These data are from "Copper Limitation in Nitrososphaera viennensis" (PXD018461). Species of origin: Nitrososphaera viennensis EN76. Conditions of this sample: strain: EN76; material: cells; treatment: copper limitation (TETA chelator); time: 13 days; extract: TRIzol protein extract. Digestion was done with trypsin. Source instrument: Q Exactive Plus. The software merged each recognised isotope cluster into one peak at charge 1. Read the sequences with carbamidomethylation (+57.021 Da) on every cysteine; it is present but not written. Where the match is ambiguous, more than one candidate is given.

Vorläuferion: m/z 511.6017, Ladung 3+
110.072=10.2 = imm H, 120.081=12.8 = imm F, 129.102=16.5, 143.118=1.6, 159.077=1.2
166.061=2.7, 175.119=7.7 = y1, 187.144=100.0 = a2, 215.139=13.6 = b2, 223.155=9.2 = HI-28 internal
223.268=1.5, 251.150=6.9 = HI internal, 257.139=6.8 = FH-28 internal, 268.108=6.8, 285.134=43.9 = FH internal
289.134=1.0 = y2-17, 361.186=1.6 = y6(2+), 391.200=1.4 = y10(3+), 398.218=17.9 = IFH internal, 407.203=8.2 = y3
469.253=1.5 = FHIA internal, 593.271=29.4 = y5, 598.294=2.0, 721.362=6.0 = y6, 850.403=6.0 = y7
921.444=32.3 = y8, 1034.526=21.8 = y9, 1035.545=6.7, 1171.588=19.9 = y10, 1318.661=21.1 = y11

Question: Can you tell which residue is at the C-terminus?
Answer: R = arginine.

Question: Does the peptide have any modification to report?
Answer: None to report.

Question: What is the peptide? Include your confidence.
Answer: TIFHIAEKGETMR (confidence 0.99)